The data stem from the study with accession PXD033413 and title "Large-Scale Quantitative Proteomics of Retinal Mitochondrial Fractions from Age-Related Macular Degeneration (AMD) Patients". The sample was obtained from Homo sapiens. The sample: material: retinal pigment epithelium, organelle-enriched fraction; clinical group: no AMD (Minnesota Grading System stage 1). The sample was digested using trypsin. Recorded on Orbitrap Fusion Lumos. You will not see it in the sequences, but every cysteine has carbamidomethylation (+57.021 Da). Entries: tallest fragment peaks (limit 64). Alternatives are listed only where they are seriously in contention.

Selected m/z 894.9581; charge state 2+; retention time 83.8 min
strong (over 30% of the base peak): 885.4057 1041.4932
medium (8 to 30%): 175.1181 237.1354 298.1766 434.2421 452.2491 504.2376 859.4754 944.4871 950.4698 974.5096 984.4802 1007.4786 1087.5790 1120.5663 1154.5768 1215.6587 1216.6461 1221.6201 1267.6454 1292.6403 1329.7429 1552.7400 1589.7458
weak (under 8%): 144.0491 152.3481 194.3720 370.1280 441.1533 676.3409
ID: LSSAYLLGVPGSEQPDR [0.90]
Mods: none
Calculated mass: 1787.9054 Da
Mass error: -2.1 ppm
Share of listed intensity explained: 47%
Source protein: Arf-GAP with Rho-GAP domain, ANK repeat and PH domain-containing protein 1 (ARAP1, Q96P48)
Location: 427-443
Stretches of unproven order: L1-Y5, P10-D16
Labelled peaks:
y1 175.1181
b5-H2O 504.2376
y8 885.4057
y9 984.4802
y10 1041.4932
y11 1154.5768
y12 1267.6454